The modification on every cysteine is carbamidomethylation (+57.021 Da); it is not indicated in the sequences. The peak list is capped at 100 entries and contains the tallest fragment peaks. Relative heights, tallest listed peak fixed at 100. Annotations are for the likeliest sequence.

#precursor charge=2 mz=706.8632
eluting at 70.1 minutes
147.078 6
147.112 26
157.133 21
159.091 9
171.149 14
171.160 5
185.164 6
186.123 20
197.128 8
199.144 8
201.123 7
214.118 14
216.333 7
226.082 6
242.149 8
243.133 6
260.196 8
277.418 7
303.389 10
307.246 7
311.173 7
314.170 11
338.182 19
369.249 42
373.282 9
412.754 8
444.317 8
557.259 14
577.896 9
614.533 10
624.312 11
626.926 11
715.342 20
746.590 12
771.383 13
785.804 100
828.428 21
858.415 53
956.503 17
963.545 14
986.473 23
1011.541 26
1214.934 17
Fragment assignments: 147.112 = y1+ +K | 624.312 = y5+ | 771.383 = y6+ +F | 858.415 = y7+ +S | 986.473 = y8+ +Q | 314.170 = b3+ +LAE | 157.133 = a2+ | 159.091 = immonium W
Ranked matches:
- LAELQSFSGFWK, 99%
Chemical formula: C68H97N15O18; Monoisotopic mass: 1411.7136 Da; Share of listed intensity explained: 24%; Backbone bonds with an ion: 6 of 11; Observed mass: 1411.712 Da; Residues whose order the peaks leave open: L1-E3, S8-W11

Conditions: Sample: Schistosoma mansoni. Recorded for this sample: material: esophageal fragment of adult worm; time: adult, 45 days after mouse infection. Proteins were proteolysed with trypsin. Instrument of acquisition: Q Exactive HF.